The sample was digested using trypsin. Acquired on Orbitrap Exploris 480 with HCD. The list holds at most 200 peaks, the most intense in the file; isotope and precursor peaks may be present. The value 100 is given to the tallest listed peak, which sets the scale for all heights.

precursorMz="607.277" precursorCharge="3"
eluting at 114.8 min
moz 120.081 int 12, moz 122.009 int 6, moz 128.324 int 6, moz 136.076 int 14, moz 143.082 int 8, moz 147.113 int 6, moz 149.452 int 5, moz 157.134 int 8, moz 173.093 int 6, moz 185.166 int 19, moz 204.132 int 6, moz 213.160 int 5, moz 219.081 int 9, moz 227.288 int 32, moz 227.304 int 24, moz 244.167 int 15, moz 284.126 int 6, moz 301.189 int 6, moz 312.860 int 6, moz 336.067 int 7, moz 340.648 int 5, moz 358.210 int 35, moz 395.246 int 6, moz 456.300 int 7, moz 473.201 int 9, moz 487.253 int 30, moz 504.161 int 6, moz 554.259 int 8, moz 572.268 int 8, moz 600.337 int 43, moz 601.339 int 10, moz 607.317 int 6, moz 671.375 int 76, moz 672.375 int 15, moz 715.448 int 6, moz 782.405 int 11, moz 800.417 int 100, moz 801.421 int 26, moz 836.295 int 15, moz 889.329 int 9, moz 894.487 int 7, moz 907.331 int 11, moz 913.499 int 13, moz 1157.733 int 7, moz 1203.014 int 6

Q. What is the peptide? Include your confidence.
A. AAQDSVC[Methylthio]DAIEAIEGGPK
Conf.: secure, 99%
Alternatives: -

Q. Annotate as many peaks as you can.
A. b2 (143.082), y1 (147.113), y2 (244.167), y3 (301.189), int C[Methylthio]DA (336.067), y4 (358.210), b5 (473.201), y5 (487.253), b6-H2O (554.259), b6 (572.268), y6 (600.337), y6 isotope (601.339), y7 (671.375), y7 isotope (672.375), y8-H2O (782.405), y8 (800.417), y8 isotope (801.421), b8 (836.295), b9-H2O (889.329), b9 (907.331), y9 (913.499)